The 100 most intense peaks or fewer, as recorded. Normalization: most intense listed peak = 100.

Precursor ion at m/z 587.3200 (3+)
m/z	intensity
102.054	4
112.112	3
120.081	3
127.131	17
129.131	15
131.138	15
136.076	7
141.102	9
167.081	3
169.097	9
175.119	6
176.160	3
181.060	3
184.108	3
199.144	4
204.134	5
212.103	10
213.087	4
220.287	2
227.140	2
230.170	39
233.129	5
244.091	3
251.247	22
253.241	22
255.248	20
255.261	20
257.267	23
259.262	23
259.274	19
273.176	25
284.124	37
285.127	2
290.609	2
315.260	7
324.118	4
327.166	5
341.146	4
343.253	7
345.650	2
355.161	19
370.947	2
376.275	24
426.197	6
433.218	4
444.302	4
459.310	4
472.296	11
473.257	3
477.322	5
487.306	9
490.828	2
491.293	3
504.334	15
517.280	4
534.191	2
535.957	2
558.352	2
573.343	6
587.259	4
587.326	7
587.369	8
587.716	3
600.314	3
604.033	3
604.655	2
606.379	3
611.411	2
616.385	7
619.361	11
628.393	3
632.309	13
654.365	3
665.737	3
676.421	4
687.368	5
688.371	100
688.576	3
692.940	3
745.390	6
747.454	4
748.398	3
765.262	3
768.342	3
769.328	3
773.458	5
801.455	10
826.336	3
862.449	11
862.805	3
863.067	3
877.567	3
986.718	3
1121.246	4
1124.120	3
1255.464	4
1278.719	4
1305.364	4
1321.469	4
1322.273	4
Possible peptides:
1) [+229.1629]-IETDIPNEDQK[+229.1629] - 99%
Error: -1.3 ppm
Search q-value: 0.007
Order not fixed by the main ion series: none
Annotated peaks: 102.054 -> immonium E | 127.131 -> reporter ion | 129.131 -> reporter ion | 131.138 -> reporter ion | 230.170 -> whole tag | 315.260 -> a1 | 341.146 -> internal PNE | 343.253 -> b1 | 376.275 -> y1 | 444.302 -> a2 | 472.296 -> b2 | 487.306 -> y2-NH3 | 504.334 -> y2 | 573.343 -> b3 | 619.361 -> y3 | 688.371 -> b4 | 748.398 -> y4 | 773.458 -> a5 | 801.455 -> b5 | 862.449 -> y5

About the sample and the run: Species of origin: Mytilus galloprovincialis. Experimental condition: material: oocytes; multiplexed conditions: seawater control, DMSO 1.5 M, ethylene glycol 1.5 M, each cryoprotectant with flash freezing or monitored slow freezing; fraction: 1. Enzyme: trypsin. Analysis was carried out on LTQ Orbitrap Elite.